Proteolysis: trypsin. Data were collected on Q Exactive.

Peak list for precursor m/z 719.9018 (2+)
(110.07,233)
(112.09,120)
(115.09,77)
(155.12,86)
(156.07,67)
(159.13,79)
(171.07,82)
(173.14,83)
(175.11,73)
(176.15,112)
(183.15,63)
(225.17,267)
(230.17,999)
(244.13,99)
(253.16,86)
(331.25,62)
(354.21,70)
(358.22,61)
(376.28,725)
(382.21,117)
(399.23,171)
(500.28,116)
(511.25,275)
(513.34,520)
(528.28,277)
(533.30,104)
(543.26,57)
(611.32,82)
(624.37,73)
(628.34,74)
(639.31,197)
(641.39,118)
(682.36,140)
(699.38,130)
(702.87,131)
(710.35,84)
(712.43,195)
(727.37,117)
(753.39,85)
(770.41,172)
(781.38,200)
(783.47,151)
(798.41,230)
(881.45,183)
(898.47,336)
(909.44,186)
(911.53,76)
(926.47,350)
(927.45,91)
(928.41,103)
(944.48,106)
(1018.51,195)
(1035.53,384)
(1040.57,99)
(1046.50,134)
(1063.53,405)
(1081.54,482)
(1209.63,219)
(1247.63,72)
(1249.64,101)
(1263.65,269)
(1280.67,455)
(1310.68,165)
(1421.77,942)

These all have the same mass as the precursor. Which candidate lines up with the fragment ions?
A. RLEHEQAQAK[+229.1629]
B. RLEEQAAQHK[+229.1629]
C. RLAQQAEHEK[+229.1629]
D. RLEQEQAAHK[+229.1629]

B - RLEEQAAQHK[+229.1629]. Count the b and y ions that match: 4 for A, 13 for B, 2 for C and 7 for D.

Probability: 99%
Annotated peaks: 376.28 = y1, 513.34 = y2, 641.39 = y3, 712.43 = y4, 783.47 = y5, 911.53 = y6, 1040.57 = y7, 399.23 = b3, 528.28 = b4, 727.37 = b6, 798.41 = b7, 926.47 = b8, 1063.53 = b9, 624.37 = y3-NH3, 253.16 = b2-NH3, 382.21 = b3-NH3, 511.25 = b4-NH3, 639.31 = b5-NH3, 710.35 = b6-NH3, 781.38 = b7-NH3, 909.44 = b8-NH3, 1046.50 = b9-NH3, 500.28 = a4, 699.38 = a6, 770.41 = a7, 898.47 = a8, 1035.53 = a9, 110.07 = H immonium, 112.09 = R-NH3 immonium, 230.17 = intact tag